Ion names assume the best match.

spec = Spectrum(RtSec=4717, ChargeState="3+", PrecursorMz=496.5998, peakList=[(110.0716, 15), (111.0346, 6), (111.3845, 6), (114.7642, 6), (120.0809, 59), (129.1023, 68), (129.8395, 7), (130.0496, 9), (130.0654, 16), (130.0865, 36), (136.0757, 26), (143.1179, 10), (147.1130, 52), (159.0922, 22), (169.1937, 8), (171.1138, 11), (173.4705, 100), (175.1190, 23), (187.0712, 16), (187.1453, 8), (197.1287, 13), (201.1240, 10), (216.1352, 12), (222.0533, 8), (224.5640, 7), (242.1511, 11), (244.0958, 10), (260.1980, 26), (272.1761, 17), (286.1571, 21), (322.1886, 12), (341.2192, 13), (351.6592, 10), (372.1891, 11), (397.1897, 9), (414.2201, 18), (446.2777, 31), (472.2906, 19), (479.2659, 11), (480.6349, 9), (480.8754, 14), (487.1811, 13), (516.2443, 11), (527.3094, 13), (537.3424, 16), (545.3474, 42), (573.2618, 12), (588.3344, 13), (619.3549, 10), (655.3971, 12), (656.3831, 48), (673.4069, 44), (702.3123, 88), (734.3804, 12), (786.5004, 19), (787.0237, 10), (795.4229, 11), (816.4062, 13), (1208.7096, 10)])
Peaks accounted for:
129.1023  y1-H2O+
130.0865  y1-NH3+
147.1130  y1+
159.0922  imm W
216.1352  b2+
244.0958  int. GGE
260.1980  y2+
341.2192  int. LQV
351.6592  b8++
372.1891  int. KGGE
446.2777  y3+
516.2443  b6+
545.3474  y4+
573.2618  b7+
656.3831  y5-NH3+
673.4069  y5+
702.3123  b8+
786.5004  y6+
Leading candidate: SKGGEGGELQVWIK
Reliability: very strong, 99%
Close rivals: none
Calculated monoisotopic mass: 1486.7780 Da; Error: -0.3 ppm; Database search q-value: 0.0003; Protein's organism: Homo sapiens

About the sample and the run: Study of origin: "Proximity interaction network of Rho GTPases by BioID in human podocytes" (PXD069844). The sample was prepared from Homo sapiens. Conditions of this sample: material: immortalized podocytes, streptavidin pulldown; treatment: BioID bait Rac1; genotype: wild type. The peptides come from proteins digested with trypsin. Measured on Orbitrap Fusion.